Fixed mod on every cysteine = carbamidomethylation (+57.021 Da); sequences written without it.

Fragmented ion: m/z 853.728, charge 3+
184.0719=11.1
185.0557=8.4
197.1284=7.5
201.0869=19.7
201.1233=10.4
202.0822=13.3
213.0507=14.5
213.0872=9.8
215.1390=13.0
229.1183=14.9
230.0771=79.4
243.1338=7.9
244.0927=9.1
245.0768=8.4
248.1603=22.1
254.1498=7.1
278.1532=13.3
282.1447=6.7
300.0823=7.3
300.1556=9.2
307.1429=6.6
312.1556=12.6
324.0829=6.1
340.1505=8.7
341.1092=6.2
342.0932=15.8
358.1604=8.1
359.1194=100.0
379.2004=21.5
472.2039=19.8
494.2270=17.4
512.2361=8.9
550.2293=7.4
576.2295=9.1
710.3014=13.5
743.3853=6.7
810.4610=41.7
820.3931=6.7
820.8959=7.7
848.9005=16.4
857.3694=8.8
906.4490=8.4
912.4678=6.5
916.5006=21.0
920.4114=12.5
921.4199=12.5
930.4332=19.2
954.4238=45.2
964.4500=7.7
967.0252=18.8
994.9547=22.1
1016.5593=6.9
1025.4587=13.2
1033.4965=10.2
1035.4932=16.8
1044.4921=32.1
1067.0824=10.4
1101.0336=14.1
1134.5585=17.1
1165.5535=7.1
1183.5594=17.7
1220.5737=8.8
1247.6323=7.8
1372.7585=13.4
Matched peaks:
| m/z | ion |
|---|---|
| 278.1532 | y2 +MK |
| 379.2004 | y3 +T |
| 494.2270 | y4 +D |
| 710.3014 | y6 +SE |
| 857.3694 | y7 +F |
| 954.4238 | y8 +P |
| 1025.4587 | y9 +A |
| 820.3931 | y14++ |
| 848.9005 | y15++ +G |
| 930.4332 | y16++ +Y |
| 994.9547 | y17++ +E |
| 1044.4921 | y18++ +V |
| 1101.0336 | y19++ +I |
| 1165.5535 | y20++ +E |
| 230.0771 | b2 +ND |
| 359.1194 | b3 +E |
| 472.2039 | b4 +I |
| 1035.4932 | y18-H2O++ |
| 213.0507 | b2-NH3 |
| 341.1092 | b3-H2O |
| 342.0932 | b3-NH3 |
| 202.0822 | a2 |
| 201.1233 | internal VE-CO |
| 215.1390 | internal EI-CO |
| 229.1183 | internal VE |
| 243.1338 | internal EI |
| 245.0768 | internal DE |
| 340.1505 | internal DEI-H2O |
| 358.1604 | internal DEI |
| 576.2295 | internal PFSED |
| 820.8959 | y14++ iso1 |
Best hit: NDEIVEYGPFRDVAPFSEDTMK
Match confidence: 99%
Molecular formula: C113H167N27O39S; Share of listed intensity explained: 61%; Bonds covered: 14 of 21; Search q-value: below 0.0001; Species: Dicentrarchus labrax; Precursor neutral mass: 2558.162 Da; Residues whose order the peaks leave open: N1-D2, P9-V13, S17-E18, M21-K22

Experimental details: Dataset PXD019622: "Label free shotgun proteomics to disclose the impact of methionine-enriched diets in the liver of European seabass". Sample origin: Dicentrarchus labrax. Conditions of this sample: material: liver; time: 85 days of feeding. The peptides come from proteins digested with trypsin. Instrument: Q Exactive.